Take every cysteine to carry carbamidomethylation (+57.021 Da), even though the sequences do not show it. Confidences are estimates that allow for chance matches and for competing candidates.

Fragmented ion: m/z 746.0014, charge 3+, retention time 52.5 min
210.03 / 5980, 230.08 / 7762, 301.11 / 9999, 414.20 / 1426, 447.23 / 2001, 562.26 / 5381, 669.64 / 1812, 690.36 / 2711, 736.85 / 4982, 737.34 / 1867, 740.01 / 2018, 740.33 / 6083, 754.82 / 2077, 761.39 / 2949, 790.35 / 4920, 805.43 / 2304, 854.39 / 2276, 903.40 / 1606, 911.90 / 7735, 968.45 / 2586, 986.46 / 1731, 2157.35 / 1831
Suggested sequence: DNAIDKADTCENQAKDANSR
Assignment confidence: confident, 99%
Not ruled out: none
Chemical formula: C86H142N30O38S
Calculated monoisotopic mass: 2234.9822 Da
Precursor error: +0.1 ppm
Order not fixed by the main ion series: D1-N2, D8-Q13, A17-R20
Peak annotations: 230.08 b2, 301.11 b3, 414.20 b4, 447.23 y4, 562.26 y5, 690.36 y6, 740.01 precursor-H2O+++, 740.33 precursor-NH3+++, 754.82 y13++, 761.39 y7, 790.35 y14++, 854.39 y15++, 903.40 y16-NH3++, 911.90 y16++, 968.45 y17++, 986.46 y9-NH3

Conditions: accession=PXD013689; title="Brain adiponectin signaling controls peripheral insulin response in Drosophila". The sample originates from Drosophila melanogaster. The sample: material: whole larvae lysate; extract: anti-Myc immunoprecipitation. Protein digestion was performed with trypsin. Recorded on Q Exactive.